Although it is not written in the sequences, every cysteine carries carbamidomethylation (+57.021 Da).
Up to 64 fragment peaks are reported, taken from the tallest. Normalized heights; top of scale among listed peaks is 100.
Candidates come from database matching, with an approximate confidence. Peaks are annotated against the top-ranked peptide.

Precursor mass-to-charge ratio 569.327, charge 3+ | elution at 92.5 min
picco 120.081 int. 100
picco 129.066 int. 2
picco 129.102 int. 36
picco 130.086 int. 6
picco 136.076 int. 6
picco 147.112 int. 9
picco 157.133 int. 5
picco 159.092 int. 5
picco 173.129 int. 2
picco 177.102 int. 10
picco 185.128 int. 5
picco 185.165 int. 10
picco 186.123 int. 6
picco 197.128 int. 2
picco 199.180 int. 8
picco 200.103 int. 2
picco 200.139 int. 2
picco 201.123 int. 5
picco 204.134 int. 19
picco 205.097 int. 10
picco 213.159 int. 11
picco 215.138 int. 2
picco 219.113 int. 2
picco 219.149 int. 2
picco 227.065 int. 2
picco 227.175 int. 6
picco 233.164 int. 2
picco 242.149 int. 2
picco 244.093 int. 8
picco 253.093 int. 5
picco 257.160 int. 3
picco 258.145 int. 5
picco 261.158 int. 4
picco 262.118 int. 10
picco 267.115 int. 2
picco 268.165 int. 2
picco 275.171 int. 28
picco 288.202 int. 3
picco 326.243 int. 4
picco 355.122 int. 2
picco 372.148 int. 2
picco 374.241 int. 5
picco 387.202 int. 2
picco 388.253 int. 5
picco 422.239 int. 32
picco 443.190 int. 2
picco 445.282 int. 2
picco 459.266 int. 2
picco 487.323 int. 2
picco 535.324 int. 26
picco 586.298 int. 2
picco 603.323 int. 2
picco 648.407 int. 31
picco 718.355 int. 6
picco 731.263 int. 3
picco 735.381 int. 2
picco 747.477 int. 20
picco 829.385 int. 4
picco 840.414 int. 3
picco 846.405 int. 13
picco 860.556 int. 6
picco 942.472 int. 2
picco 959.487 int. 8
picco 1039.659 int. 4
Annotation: [(120.08, "immonium F"), (129.07, "internal AG"), (129.10, "y1-H2O"), (130.09, "y1-NH3"), (147.11, "y1"), (185.17, "internal LV-CO"), (186.12, "y2-H2O"), (199.18, "internal LI-CO"), (200.10, "internal AQ"), (200.14, "internal KA"), (204.13, "y2"), (213.16, "internal LV"), (219.11, "internal FA"), (227.18, "internal LI"), (233.16, "internal IF-CO"), (242.15, "internal QL"), (244.09, "internal QD"), (257.16, "y3-H2O"), (258.15, "y3-NH3"), (261.16, "internal IF"), (268.17, "y5++"), (275.17, "y3"), (326.24, "internal LVL"), (372.15, "internal QQD"), (374.24, "y7++"), (422.24, "y4"), (443.19, "internal AQQD"), (445.28, "internal LIFA"), (535.32, "y5"), (586.30, "b5-NH3"), (603.32, "b5"), (648.41, "y6"), (718.36, "b6"), (747.48, "y7"), (829.39, "b7-NH3"), (846.41, "b7"), (860.56, "y8"), (942.47, "b8-NH3"), (959.49, "b8")]
ID: FKAQQDQLVLIFAGK
Confidence: 0.98
Modified residues: none; Elemental formula: C80H128N20O21; Calculated monoisotopic mass: 1704.9563 Da; Protein: Ubiquilin-4 (UBQLN4, Q9NRR5); Organism: Homo sapiens; Neutral mass: 1704.959 Da; Order not fixed by the main ion series: F1-Q5

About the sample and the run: The sample derives from Homo sapiens. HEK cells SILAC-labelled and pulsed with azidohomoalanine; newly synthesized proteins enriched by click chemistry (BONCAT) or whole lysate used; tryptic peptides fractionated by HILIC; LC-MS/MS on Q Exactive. The sample: material: cultured cells; fraction: HILIC fraction 10. Digestion enzyme: trypsin. Fragmentation was done with HCD.